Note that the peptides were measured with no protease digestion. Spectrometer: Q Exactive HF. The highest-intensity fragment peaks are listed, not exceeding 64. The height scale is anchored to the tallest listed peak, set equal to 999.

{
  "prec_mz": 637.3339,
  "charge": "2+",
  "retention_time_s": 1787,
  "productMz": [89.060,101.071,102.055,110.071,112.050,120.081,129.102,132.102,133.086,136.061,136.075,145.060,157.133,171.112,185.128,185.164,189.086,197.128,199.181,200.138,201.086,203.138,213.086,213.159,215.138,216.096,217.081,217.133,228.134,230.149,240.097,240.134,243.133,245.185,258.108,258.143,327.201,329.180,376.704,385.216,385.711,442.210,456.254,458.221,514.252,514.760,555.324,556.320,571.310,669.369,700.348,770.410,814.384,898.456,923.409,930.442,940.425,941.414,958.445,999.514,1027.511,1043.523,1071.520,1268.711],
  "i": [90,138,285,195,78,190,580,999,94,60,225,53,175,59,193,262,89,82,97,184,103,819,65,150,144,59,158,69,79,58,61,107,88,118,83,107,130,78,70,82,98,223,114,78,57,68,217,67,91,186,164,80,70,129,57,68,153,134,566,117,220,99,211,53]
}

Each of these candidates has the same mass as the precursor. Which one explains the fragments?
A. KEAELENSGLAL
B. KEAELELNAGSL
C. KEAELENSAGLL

A - KEAELENSGLAL. Looking at matched b and y ions, we get 10 for A, 6 for B and 8 for C.

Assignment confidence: 99%
Fragment assignments:
E immonium 102.055
y1 132.102
y2-H2O 185.128
y2 203.138
a2 230.149
b2-H2O 240.134
b2 258.143
b3 329.180
b8-H2O²⁺ 442.210
b4 458.221
b5 571.310
b6 700.348
b7 814.384
a9 930.442
b9-H2O 940.425
b9-NH3 941.414
b9 958.445
b10 1071.520